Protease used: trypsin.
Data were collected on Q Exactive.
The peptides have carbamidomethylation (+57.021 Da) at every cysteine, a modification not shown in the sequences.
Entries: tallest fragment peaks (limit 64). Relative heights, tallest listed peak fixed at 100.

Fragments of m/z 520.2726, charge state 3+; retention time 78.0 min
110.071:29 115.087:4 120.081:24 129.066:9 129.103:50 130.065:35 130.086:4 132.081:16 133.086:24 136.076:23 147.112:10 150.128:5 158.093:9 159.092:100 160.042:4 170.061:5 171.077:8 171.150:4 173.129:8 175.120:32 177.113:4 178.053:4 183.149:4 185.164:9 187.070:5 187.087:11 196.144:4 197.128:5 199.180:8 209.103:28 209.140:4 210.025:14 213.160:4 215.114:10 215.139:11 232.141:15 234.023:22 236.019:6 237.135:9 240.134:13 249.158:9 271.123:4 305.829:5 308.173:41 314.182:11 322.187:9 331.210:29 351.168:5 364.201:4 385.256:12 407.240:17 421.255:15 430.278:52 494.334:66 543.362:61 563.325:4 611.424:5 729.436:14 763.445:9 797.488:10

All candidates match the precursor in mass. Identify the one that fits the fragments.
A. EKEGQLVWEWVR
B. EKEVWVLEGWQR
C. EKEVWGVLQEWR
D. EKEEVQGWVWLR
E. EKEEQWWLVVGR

(E)

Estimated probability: 98%
Interpreted peaks:
imm W	159.092
y5	543.362
y4	430.278
y1	175.120
y3	331.210
y2	232.141
y6	729.436
b2-H2O	240.134
y3-NH3	314.182
y2-NH3	215.114
y1-NH3	158.093